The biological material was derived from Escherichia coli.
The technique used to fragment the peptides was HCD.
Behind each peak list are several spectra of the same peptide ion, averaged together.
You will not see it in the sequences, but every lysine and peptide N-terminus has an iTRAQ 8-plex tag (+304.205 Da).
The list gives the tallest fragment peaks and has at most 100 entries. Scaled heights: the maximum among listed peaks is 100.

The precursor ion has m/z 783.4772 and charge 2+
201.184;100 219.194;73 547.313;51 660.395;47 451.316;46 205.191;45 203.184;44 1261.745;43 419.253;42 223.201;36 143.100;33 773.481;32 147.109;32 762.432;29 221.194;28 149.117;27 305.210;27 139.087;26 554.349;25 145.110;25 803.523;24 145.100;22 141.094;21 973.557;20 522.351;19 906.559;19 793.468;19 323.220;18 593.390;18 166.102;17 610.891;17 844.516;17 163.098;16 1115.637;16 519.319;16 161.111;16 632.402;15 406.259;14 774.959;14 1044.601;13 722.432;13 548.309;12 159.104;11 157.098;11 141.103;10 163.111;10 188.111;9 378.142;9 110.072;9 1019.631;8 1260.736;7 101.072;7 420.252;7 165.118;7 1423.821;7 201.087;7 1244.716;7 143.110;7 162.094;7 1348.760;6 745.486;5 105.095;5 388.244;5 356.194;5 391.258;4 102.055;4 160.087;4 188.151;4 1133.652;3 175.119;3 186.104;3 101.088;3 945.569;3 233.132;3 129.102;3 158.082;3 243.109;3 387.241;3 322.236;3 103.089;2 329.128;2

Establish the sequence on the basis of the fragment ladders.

From precursor m/z 783.4772 and charge 2+, the neutral mass comes to 1564.940 Da.

y fragments, read from the C-terminus, starting with one water and one proton (19.018):
y1 451.316: +432.298 = K(+304.21)
y2 522.351: +71.035 = A
y3 593.390: +71.039 = A
y4 722.432: +129.042 = E
y5 793.468: +71.036 = A
y6 906.559: +113.091 = L/I
y7 1019.631: +113.072 = L/I
MH+ exceeds the last y ion by 546.32, corresponding to tentatively E + L/I, or N + Q, after taking off the terminal +304.21, order unknown

Stepping through the b ions from the N-terminus, beginning from a proton (1.007):
b1 419.253: +418.246 = N with the terminal +304.21
b2 547.313: +128.060 = Q
b3 660.395: +113.082 = L/I
b4 773.481: +113.086 = L/I
b5 844.516: +71.035 = A
b6 973.557: +129.041 = E
b7 1044.601: +71.044 = A
b8 1115.637: +71.036 = A
End of the b ladder to MH+ - H2O: 432.30 = K(+304.21)

So the match is NQLLAEAAK, and its mass works out to 1564.940 Da. The steps do not tell L from I, so the letters chosen there are not shown by the ladders.

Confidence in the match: 0.99
Fragment ions: imm(Q) 101.072; imm(E) 102.055; whole tag 305.210; a(1) 391.258; b(1) 419.253; b(1) M+1 420.252; y(1) 451.316; a(2) 519.319; y(2) 522.351; b(2) 547.313; b(2) M+1 548.309; y(3) 593.390; a(3) 632.402; b(3) 660.395; y(4) 722.432; a(4) 745.486; b(4) 773.481; precursor-NH3^2+ 774.959; y(5) 793.468; b(5) 844.516; y(6) 906.559; a(6) 945.569; b(6) 973.557; y(7) 1019.631; b(7) 1044.601; b(8) 1115.637